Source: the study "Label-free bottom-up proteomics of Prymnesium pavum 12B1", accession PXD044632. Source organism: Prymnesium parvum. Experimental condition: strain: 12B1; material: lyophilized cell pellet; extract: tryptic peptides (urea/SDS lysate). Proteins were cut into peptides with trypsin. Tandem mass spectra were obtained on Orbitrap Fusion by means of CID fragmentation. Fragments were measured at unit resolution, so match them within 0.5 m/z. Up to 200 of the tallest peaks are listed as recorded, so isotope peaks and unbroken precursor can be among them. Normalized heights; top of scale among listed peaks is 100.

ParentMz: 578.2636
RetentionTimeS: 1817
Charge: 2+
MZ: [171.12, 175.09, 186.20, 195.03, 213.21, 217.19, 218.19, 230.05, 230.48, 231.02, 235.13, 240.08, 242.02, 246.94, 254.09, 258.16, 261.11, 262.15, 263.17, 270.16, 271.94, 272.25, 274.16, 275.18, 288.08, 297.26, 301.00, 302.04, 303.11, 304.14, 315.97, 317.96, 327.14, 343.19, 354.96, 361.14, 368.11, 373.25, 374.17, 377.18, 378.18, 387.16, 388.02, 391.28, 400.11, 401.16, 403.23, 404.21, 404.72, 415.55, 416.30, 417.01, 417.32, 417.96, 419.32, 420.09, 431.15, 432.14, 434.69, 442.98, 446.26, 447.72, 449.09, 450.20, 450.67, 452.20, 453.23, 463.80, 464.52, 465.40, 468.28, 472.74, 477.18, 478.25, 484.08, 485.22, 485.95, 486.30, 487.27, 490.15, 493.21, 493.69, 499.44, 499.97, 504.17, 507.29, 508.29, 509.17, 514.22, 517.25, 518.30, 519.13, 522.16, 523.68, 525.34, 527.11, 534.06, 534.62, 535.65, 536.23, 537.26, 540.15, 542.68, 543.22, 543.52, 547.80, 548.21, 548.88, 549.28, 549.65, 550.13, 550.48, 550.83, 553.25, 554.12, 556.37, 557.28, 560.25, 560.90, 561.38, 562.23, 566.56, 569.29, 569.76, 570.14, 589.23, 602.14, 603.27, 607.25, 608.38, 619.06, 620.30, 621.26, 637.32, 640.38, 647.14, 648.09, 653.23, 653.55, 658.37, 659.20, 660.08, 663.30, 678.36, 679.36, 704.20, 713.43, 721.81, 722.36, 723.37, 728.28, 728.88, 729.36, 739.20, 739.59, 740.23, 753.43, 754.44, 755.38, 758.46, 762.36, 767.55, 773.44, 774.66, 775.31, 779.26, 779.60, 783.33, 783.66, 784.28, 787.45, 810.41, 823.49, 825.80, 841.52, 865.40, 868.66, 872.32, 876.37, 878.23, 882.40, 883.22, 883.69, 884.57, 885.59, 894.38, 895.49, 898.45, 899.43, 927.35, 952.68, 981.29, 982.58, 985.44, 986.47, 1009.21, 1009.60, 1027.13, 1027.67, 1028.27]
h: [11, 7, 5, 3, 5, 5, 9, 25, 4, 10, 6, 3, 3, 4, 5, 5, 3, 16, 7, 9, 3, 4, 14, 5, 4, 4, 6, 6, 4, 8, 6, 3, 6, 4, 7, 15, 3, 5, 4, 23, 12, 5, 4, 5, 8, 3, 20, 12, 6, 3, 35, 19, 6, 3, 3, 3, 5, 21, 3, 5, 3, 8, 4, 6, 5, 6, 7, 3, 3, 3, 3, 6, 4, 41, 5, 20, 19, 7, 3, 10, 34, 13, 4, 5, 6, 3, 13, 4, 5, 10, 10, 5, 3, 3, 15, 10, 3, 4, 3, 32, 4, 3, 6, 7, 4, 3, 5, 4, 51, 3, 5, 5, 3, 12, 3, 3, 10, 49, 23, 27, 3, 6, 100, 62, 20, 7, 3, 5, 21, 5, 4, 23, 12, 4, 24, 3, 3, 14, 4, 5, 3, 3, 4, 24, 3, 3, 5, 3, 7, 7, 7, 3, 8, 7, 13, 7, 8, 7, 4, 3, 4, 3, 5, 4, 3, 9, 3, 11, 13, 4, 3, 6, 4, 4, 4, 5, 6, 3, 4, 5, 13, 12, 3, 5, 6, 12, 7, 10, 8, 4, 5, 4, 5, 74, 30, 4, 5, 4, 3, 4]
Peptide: AVSDYAATDSR 99%
Elemental formula: C47H74N14O20
Precursor mass error: -6.7 ppm
From protein: Uncharacterized protein (AB1Y20_014371, A0AB34IFM1)
Protein positions: 638-648
Taxon: Prymnesium parvum
Precursor neutral mass: 1154.513 Da
Fragment assignments:
y1	175.09
y2	262.15
y3	377.18
y4	478.25
y5	549.28
y6	620.30
y7	783.33
y8	898.45
y9	985.44
y9^2+	493.21
b2	171.12
b3	258.16
b4	373.25
b5	536.23
b6	607.25
b7	678.36
b8	779.26
b9	894.38
b6-H2O	589.23
b9-H2O	876.37
a3	230.05
a5	508.29
prec-H2O^2+	569.29
b5 isotope	537.26
b6 isotope	608.38
y6 isotope	621.26
b7 isotope	679.36
b9 isotope	895.49
y9 isotope	986.47